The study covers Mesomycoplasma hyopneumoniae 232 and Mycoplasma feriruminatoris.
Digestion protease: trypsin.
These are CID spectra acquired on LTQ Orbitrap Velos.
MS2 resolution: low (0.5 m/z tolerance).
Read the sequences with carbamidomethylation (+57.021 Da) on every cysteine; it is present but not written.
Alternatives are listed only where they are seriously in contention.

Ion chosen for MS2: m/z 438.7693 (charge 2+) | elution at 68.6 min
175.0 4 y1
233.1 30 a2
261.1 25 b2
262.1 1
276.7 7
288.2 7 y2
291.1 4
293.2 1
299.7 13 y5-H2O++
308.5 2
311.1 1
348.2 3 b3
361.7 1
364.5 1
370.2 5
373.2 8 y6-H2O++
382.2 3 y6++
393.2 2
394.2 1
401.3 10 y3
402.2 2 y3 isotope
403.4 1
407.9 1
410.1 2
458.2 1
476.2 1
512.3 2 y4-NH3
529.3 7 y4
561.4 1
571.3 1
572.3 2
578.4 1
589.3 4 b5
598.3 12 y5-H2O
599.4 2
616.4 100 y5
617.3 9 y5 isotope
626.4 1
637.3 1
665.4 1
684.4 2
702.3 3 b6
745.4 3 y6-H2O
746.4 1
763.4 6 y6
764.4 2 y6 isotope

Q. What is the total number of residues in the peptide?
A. Peptide length = 7 residues.

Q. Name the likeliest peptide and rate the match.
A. LFSQLIR (0.99)

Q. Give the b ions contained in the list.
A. b2, b3, b5 and b6.

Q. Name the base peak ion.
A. mz=616.4; ion=y5; description=the last 5 residues (SQLIR), charge 1+

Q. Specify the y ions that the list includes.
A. y1, y2, y3, y4, y5 and y6.